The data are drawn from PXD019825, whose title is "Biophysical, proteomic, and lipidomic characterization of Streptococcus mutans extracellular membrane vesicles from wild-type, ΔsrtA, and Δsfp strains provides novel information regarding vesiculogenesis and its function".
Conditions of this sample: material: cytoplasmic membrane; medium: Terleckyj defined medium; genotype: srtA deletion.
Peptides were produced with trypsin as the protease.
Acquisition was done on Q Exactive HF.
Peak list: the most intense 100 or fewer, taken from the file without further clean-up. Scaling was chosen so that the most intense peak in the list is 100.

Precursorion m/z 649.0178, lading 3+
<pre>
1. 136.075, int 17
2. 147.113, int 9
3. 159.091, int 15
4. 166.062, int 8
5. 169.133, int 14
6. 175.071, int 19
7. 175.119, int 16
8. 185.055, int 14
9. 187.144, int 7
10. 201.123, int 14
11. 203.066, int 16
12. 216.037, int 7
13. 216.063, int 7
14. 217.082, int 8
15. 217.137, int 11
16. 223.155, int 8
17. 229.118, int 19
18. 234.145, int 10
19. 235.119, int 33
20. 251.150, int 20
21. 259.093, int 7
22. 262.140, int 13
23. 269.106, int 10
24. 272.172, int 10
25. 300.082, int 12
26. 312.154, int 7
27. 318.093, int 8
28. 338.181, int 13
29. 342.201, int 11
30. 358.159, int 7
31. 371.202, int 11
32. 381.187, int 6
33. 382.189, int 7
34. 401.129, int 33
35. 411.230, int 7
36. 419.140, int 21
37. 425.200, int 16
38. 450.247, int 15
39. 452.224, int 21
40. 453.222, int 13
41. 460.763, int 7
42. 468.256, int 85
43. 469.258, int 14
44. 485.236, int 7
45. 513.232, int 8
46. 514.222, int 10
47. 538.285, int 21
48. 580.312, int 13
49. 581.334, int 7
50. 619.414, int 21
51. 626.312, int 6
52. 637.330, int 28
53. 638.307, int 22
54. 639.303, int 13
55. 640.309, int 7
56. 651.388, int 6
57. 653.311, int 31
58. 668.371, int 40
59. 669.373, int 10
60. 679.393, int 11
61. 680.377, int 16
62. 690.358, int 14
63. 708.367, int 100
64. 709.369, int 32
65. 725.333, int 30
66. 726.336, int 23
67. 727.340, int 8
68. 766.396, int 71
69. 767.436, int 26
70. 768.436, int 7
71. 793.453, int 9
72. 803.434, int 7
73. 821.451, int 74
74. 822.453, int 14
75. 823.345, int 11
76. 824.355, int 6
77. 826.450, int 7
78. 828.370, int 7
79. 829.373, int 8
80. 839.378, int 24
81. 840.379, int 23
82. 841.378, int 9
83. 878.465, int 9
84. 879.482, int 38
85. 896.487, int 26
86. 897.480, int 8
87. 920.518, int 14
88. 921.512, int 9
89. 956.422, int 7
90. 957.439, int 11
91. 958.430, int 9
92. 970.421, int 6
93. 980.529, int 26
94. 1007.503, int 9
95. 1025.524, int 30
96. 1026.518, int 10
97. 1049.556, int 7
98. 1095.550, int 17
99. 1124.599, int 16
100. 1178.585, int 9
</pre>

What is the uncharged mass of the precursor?
Mass (neutral) 1944.032 Da, computed as (m/z − 1.00728) × 3.

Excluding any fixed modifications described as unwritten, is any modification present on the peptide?
No, none.

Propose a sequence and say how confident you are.
1. HLESLGAIVEEVSLPHSK (confident)

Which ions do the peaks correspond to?
147.113 y1, 223.155 a2, 234.145 y2, 251.150 b2, 342.201 IVE internal, 358.159 VEE internal, 371.202 y3, 411.230 b8 2+, 450.247 y4-H2O, 460.763 b9 2+, 468.256 y4, 469.258 y4 13C, 580.312 b5, 581.334 y5, 637.330 b6, 668.371 y6, 669.373 y6 13C, 690.358 b7-H2O, 708.367 b7, 709.369 b7 13C, 767.436 y7, 768.436 y7 13C, 793.453 a8, 803.434 b8-H2O, 821.451 b8, 822.453 b8 13C, 878.465 y8-H2O, 896.487 y8, 920.518 b9, 1025.524 y9, 1049.556 b10, 1124.599 y10
Apparently also in the isolation window: IMMHLSDQFNSWNYR/3 at m/z 647.96, with 175.119 y1, 338.181 y2, 452.224 y3, 513.232 b4, 626.312 b5, 638.307 y4, 725.333 y5, 828.370 b7, 839.378 y6